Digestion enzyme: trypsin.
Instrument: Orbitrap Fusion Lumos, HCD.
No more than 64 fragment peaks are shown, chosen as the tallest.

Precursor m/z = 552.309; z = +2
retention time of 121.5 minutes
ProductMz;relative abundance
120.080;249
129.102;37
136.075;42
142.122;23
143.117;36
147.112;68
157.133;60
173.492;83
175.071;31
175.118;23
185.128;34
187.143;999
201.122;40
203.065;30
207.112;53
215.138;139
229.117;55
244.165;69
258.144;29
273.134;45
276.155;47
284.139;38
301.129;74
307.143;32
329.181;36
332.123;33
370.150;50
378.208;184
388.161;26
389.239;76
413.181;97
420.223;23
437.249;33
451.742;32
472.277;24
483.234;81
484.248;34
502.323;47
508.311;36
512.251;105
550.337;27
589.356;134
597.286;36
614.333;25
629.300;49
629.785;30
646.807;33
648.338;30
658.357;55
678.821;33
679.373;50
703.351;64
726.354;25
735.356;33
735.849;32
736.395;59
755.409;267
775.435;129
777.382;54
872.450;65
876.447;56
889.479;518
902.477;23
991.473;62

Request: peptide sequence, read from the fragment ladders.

From precursor m/z 552.309 and charge 2+, the neutral mass comes to 1102.603 Da.

With water plus a proton (19.018) as the starting point, the y ladder from the C-terminus reads:
y1 147.112: +128.094 = K
y2 276.155: +129.043 = E
y3 389.239: +113.084 = L/I
y4 502.323: +113.084 = L/I
y5 589.356: +87.033 = S
y6 775.435: +186.079 = W
y7 889.479: +114.044 = N
Step from the last y ion to MH+: 214.13 = perhaps L/I + T (order unknown)

The b series goes from the N-terminus, and its starting value is a proton (1.007):
b2 215.138: +214.131 = perhaps L/I + T (order unknown)
b3 329.181: +114.043 = N

These singly charged ions give only part of the sequence: <gap 214.131>NWSLLEK. Each L may be isoleucine.

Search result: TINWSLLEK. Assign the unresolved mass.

- TI: calculated 214.132, observed 214.131
The peptide's calculated mass is 1102.602 Da.

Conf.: secure
Labelled peaks:
| m/z | ion |
|---|---|
| 129.102 | y1-H2O |
| 147.112 | y1 |
| 187.143 | a2 |
| 201.122 | SL internal |
| 215.138 | b2 |
| 258.144 | y2-H2O |
| 273.134 | NW-CO internal |
| 276.155 | y2 |
| 301.129 | NW internal |
| 329.181 | b3 |
| 370.150 | NWS-H2O internal |
| 388.161 | NWS internal |
| 389.239 | y3 |
| 502.323 | y4 |
| 589.356 | y5 |
| 775.435 | y6 |
| 872.450 | y7-NH3 |
| 889.479 | y7 |
Looks chimeric with: DSFPWEVPK (2+), giving b2 203.065, y2 244.165, y4 472.277, y5 658.357, y6 755.409, y7 902.477